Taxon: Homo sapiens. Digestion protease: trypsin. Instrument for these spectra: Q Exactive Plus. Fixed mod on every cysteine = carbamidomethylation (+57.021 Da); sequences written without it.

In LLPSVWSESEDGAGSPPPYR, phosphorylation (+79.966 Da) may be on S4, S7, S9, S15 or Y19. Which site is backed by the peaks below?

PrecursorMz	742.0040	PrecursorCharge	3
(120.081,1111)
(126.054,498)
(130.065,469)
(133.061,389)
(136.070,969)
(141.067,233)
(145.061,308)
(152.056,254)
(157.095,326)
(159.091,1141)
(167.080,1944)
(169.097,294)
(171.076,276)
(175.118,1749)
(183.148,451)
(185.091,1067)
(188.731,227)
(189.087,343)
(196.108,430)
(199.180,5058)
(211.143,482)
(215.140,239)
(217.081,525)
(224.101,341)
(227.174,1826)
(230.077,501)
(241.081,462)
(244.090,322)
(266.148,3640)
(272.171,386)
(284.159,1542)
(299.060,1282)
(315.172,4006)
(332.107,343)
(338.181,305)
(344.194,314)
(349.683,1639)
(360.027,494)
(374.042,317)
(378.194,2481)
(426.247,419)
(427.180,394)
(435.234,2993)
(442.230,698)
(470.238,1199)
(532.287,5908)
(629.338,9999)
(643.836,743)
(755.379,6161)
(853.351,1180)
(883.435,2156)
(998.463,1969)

Looking at y5²⁺ at 315.172, y4 at 532.287 and y5 at 629.338, the match is with S15, not with Y19. Compatible with y7²⁺ at 427.180 and y7 at 853.351: S15. Not compatible: S9. Fits S15, not S7: y7²⁺ at 427.180 and y7 at 853.351. The modification resides on S15; written in full, LLPSVWSESEDGAGS(ph)PPPYR.

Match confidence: 0.99
Explained peaks: [(175.118, "y1"), (338.181, "y2"), (435.234, "y3"), (532.287, "y4"), (629.338, "y5"), (315.172, "y5²⁺"), (853.351, "y7"), (427.180, "y7²⁺"), (227.174, "b2"), (349.683, "y6-H3PO4²⁺"), (755.379, "y7-H3PO4"), (378.194, "y7-H3PO4²⁺"), (883.435, "y9-H3PO4"), (998.463, "y10-H3PO4"), (199.180, "a2"), (157.095, "PS-CO internal"), (167.080, "PS-H2O internal"), (183.148, "LP-CO internal"), (185.091, "PS internal"), (189.087, "SE-CO internal"), (211.143, "LP internal"), (217.081, "SE internal"), (244.090, "DGA internal"), (266.148, "PSV-H2O internal"), (284.159, "PSV internal"), (332.107, "SED internal"), (470.238, "PSVW internal"), (159.091, "immonium W")]